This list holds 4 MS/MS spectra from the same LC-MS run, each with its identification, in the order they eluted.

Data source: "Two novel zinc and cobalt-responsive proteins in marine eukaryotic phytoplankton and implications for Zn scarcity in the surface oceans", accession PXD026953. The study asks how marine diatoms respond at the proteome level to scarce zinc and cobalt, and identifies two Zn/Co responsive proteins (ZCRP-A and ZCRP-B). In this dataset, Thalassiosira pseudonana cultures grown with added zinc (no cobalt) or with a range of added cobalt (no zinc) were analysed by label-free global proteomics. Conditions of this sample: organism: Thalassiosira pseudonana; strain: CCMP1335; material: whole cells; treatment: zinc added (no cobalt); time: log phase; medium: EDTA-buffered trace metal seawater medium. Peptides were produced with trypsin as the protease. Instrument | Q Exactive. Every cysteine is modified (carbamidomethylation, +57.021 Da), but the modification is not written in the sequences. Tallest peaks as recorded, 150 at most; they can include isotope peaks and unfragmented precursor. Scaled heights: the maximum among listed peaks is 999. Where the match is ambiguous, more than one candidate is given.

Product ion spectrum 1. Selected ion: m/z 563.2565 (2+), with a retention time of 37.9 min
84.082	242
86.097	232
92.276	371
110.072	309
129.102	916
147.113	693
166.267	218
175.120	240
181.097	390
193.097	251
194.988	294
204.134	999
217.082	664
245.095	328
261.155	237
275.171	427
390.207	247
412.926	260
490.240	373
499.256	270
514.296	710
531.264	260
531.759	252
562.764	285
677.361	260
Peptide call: M[Oxidation]PGM[Oxidation]YPAAAGK, 0.99
Annotated peaks:
84.08: Imm-K-NH3
129.10: y1-H2O+
147.11: y1+
181.10: b2-CH4SO+
204.13: y2+
245.10: b2+
275.17: y3+
514.30: y6+
677.36: y7+

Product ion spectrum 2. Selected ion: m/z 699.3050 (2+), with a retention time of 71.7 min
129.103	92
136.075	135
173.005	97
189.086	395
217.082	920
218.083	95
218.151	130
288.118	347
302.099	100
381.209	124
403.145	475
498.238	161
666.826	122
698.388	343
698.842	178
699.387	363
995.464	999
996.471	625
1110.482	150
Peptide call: TDADPSSVDSFEK, 0.90
Annotated peaks:
129.10: y1-H2O+
189.09: a2+
217.08: b2+
218.08: b2+ 13C
288.12: b3+
302.10: int. DAD
403.15: b4+
498.24: y9++
995.46: y9+
996.47: y9+ 13C
1110.48: y10+

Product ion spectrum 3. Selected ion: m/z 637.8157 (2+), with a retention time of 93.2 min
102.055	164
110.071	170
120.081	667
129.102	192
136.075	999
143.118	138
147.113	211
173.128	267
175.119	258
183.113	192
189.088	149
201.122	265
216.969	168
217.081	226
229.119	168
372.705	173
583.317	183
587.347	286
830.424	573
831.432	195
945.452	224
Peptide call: LSEDGADADLLR, 0.90
Annotated peaks:
102.06: Imm-E
173.13: a2+
175.12: y1+
183.11: b2-H2O+
201.12: b2+
587.35: y5+
830.42: y8+
831.43: y8+ 13C
945.45: y9+

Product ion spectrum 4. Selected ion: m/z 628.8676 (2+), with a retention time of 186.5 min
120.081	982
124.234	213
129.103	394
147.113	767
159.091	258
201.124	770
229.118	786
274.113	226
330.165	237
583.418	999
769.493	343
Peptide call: LDTSAWPLLLK, 0.99
Annotated peaks:
129.10: y1-H2O+
147.11: y1+
159.09: Imm-W
201.12: a2+
229.12: b2+
330.17: b3+
583.42: y5+
769.49: y6+